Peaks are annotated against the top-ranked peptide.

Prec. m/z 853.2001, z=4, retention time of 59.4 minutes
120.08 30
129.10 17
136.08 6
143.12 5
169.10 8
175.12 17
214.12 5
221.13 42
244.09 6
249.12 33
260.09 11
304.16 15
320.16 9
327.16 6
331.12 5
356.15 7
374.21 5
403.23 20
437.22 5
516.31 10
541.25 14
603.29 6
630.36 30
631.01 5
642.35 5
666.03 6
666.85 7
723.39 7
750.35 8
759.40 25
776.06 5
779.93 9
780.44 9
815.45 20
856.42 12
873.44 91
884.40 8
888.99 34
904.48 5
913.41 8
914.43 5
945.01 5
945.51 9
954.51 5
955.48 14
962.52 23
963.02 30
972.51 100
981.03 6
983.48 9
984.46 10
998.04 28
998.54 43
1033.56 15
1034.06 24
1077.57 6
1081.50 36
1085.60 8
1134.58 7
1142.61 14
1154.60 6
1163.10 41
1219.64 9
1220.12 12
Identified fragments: y1 +R at 175.12; y2 +E at 304.16; y3 +V at 403.23; y4 +L at 516.31; y5 +N at 630.36; y6 +E at 759.40; y7 +N at 873.44; y7++ at 437.22; y8 +V at 972.51; y9 +I at 1085.60; y10 +G at 1142.61; b11++ at 666.85; b12++ +I at 723.39; b13++ +L at 779.93; b14++ +A at 815.45; b15++ +F at 888.99; b16++ +F at 962.52; b17++ +A at 998.04; b18++ +A at 1033.56; b20++ +SD at 1134.58; b21++ +G at 1163.10; b22++ +I at 1219.64; y8-H2O at 954.51; y8-NH3 at 955.48; int(VN) at 214.12; int(NE) at 244.09; int(SDG) at 260.09; int(ASDG) at 331.12; immonium F at 120.08; immonium Y at 136.08; b16++ 13C at 963.02; b17++ 13C at 998.54; b18++ 13C at 1034.06
Candidates:
  LKADEKYFISHILAFFAASDGIVNENLVER: very high
PTMs: none; Chemical formula: C157H241N39O46; Calculated monoisotopic mass: 3408.7718 Da; Precursor error: -0.1 ppm; Explained intensity: 69%; Protein: Ribonucleoside-diphosphate reductase subunit M2 B (RRM2B, Q7LG56); Taxon: Homo sapiens; Measured neutral mass: 3408.771 Da; Order not fixed by the main ion series: L1-H11, S19-D20

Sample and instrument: Sample organism: Homo sapiens. Protein digestion was performed with trypsin. The spectra were recorded with HCD fragmentation.